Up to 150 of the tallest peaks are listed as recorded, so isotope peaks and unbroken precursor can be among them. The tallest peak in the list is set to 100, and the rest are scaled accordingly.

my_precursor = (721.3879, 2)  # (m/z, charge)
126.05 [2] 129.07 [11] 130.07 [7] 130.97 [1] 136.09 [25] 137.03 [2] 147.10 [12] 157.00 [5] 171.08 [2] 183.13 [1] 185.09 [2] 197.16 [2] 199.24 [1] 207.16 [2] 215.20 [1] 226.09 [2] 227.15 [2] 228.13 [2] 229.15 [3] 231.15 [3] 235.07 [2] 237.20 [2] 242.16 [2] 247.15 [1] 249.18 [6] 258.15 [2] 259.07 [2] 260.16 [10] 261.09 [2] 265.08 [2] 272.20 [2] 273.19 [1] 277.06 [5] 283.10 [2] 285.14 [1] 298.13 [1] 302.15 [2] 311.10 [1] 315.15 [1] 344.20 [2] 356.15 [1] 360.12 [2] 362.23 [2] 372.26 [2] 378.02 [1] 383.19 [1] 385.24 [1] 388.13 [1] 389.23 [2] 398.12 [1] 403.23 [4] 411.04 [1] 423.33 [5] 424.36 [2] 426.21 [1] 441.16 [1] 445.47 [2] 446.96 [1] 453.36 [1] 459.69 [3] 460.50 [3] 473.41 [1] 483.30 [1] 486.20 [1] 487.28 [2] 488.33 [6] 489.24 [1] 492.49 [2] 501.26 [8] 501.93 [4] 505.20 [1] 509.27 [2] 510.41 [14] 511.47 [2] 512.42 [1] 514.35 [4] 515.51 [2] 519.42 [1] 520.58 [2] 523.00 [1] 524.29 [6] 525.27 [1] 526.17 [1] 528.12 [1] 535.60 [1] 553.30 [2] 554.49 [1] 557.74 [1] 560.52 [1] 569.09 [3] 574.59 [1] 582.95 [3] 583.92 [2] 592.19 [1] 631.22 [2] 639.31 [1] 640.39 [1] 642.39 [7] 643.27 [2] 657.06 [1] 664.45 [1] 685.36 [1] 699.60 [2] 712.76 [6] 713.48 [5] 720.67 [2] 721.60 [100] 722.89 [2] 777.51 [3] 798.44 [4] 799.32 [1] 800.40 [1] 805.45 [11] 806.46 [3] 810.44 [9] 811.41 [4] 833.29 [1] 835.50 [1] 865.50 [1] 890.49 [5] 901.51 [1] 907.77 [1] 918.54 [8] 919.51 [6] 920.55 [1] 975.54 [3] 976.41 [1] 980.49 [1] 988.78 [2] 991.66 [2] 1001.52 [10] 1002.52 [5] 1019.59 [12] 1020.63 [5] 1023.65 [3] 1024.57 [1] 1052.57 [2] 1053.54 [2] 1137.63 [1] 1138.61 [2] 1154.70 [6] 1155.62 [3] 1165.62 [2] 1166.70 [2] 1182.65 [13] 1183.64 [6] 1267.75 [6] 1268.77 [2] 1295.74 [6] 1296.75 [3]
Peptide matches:
- RDIEQYITYLK (99%)
Chemical formula: C66H104N16O20; Calculated mass: 1440.7613 Da; Share of listed intensity explained: 34%; Backbone bonds with an ion: 9 of 10; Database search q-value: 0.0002; Protein match: Tyrosine recombinase XerC (xerC, B8I2V9); Position in protein: 28-38; Organism: Ruminiclostridium cellulolyticum; Neutral mass: 1440.761 Da; Residues the ladder does not order: R1-D2
Peaks accounted for: 129.07 -> a1; 136.09 -> Imm-Y; 147.10 -> y1; 242.16 -> y2-18; 260.16 -> y2; 272.20 -> b2; 385.24 -> b3; 423.33 -> y3; 424.36 -> y3 13C; 510.41 -> b8^2+; 514.35 -> b4; 515.51 -> b4 13C; 524.29 -> y4; 525.27 -> y4 13C; 642.39 -> b5; 643.27 -> b5 13C; 805.45 -> b6; 806.46 -> b6 13C; 890.49 -> a7; 901.51 -> b7-17; 918.54 -> b7; 1001.52 -> b8-18; 1019.59 -> b8; 1020.63 -> b8 13C; 1165.62 -> b9-17; 1166.70 -> b9-17 13C; 1182.65 -> b9; 1183.64 -> b9 13C; 1295.74 -> b10; 1296.75 -> b10 13C

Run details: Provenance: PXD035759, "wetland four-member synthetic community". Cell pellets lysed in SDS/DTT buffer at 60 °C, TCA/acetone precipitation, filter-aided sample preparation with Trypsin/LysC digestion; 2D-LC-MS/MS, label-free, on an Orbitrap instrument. Experimental condition: organism: Ruminiclostridium cellulolyticum + Desulfovibrio vulgaris + Methanospirillum hungatei + Methanosaeta concilii; strain: H10 + Hildenborough + JF-1 + GP6; material: cells (quad-culture cell pellet); medium: modified VM medium with 10 g/L cellulose. The proteins underwent trypsin digestion. For these measurements the instrument was LTQ Orbitrap Elite and fragmentation was done by HCD. Fragment masses are of low resolution, good to about 0.5 m/z.